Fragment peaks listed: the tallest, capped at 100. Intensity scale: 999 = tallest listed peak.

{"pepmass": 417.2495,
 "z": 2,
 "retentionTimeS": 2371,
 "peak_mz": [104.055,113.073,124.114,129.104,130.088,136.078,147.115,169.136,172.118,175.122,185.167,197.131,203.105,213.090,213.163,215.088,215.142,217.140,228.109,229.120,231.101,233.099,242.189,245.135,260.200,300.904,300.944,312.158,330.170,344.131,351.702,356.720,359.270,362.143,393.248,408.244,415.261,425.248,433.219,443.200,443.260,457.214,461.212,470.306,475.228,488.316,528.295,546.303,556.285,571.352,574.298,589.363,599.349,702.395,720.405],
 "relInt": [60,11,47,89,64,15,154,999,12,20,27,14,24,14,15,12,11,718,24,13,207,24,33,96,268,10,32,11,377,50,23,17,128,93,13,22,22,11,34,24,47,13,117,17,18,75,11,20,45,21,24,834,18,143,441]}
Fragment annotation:
mz,ion
147.115,y1 +K
260.200,y2 +I
359.270,y3 +V
488.316,y4 +E
589.363,y5 +T
720.405,y6 +M
245.135,b2 +LM
475.228,b4 +TE
574.298,b5 +V
129.104,y1-H2O
130.088,y1-NH3
242.189,y2-H2O
470.306,y4-H2O
571.352,y5-H2O
702.395,y6-H2O
351.702,y6-H2O^2
457.214,b4-H2O
556.285,b5-H2O
217.140,a2
546.303,a5
408.244,p-H2O^2
185.167,int VI-CO
203.105,int TE-CO
213.090,int TE-H2O
213.163,int VI
215.088,int MT-H2O
229.120,int EV
231.101,int TE
233.099,int MT
312.158,int TEV-H2O
330.170,int TEV
344.131,int MTE-H2O
362.143,int MTE
461.212,int MTEV
104.055,M immonium
Potential peptides:
- LMTEVIK: confident, 99%
PTMs: none
Molecular formula: C37H68N8O11S
Calculated monoisotopic mass: 832.4728 Da
Error: +13.9 ppm
Share of listed intensity explained: 75%
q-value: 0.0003

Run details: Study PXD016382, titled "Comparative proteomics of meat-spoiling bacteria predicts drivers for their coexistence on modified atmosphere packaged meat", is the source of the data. Experimental condition: material: bacterial cells; medium: meat simulation medium; time: exponential growth phase. Proteolysis: trypsin. Fragmentation by HCD; spectra measured on Q Exactive HF-X.